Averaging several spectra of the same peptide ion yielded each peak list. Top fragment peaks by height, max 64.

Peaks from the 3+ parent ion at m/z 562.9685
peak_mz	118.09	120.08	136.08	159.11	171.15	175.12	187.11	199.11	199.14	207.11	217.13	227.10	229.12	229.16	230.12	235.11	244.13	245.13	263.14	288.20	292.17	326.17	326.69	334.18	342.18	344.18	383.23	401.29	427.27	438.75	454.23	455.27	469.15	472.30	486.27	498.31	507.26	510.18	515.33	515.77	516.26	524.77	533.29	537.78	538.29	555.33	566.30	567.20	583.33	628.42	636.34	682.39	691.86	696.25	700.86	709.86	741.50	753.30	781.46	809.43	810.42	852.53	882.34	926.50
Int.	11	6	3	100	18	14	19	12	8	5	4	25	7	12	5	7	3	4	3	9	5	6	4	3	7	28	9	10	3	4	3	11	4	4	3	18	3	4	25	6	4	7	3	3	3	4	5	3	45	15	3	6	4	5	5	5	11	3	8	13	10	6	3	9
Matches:
- SVEE[Carboxy]LNTELLNLLR: tentative, 40%
- SVE[Carboxy]ELNTELLNLLR: tentative, 40%
- SVEELNTE[Carboxy]LLNLLR: speculative, 15%
The peaks do not settle the modification site.
Ion assignments (best match): 159.11 a2; 175.12 y1; 187.11 b2; 288.20 y2; 326.17 int TEL-H2O; 344.18 int TEL; 401.29 y3; 498.31 y4-NH3; 515.33 y4; 628.42 y5; 741.50 y6; 852.53 y7-H2O

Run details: Sample from Escherichia coli. Fragmentation mode: HCD.